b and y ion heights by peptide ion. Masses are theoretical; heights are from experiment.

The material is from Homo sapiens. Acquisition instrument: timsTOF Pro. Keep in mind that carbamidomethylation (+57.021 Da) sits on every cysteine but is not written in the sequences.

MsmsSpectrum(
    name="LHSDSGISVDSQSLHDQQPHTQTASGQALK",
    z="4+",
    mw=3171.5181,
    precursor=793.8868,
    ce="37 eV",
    msms=[(251.150, 74, "b2"), (260.197, 47, "y2"), (331.234, 74, "y3"), (338.182, 31, "b3"), (355.677, 100, "b7^2+"), (399.193, 98, "b8^2+"), (453.209, 51, "b4"), (459.293, 56, "y4"), (502.772, 73, "y10^2+"), (506.241, 74, "b10^2+"), (540.241, 94, "b5"), (549.757, 33, "b11^2+"), (571.302, 39, "y11^2+"), (597.263, 60, "b6"), (603.346, 63, "y6"), (619.828, 66, "y12^2+"), (674.383, 26, "y7"), (710.347, 34, "b7"), (747.887, 74, "y14^2+"), (775.431, 62, "y8"), (797.379, 35, "b8"), (805.400, 92, "y15^2+"), (873.930, 49, "y16^2+"), (896.447, 53, "b9"), (903.489, 27, "y9"), (930.472, 48, "y17^2+"), (967.946, 52, "b18^2+"), (973.988, 66, "y18^2+"), (1004.537, 52, "y10"), (1011.474, 73, "b10"), (1038.017, 91, "y19^2+"), (1081.533, 64, "y20^2+"), (1085.001, 90, "b20^2+"), (1135.525, 34, "b21^2+"), (1139.046, 66, "y21^2+"), (1141.596, 78, "y11"), (1188.581, 30, "y22^2+"), (1226.565, 12, "b12"), (1232.097, 66, "y23^2+"), (1238.649, 47, "y12"), (1285.597, 43, "b24^2+"), (1317.149, 73, "y25^2+")]
)

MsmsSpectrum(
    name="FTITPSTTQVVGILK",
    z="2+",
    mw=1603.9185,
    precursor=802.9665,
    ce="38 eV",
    msms=[(249.123, 21, "b2"), (260.197, 33, "y2"), (362.207, 36, "b3"), (430.302, 34, "y4"), (463.255, 100, "b4"), (529.371, 43, "y5"), (560.308, 27, "b5"), (628.439, 28, "y6"), (647.340, 19, "b6"), (756.498, 11, "y7"), (857.545, 14, "y8"), (958.593, 37, "y9"), (977.494, 27, "b9"), (1045.625, 16, "y10"), (1076.562, 11, "b10"), (1142.678, 33, "y11"), (1243.726, 10, "y12"), (1356.810, 51, "y13"), (1457.857, 4, "y14")]
)

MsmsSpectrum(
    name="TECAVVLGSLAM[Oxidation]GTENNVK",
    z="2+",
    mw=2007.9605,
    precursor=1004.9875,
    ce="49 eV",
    msms=[(231.098, 58, "b2"), (360.224, 54, "y3"), (391.128, 55, "b3"), (462.165, 57, "b4"), (474.267, 34, "y4"), (561.234, 100, "b5"), (603.310, 39, "y5"), (660.302, 57, "b6"), (704.357, 66, "y6"), (761.379, 25, "y7"), (773.386, 44, "b7"), (830.408, 20, "b8"), (908.414, 39, "y8"), (917.440, 31, "b9"), (979.451, 33, "y9"), (1092.535, 31, "y10"), (1179.567, 38, "y11"), (1236.589, 20, "y12"), (1349.673, 28, "y13"), (1448.741, 9, "y14")]
)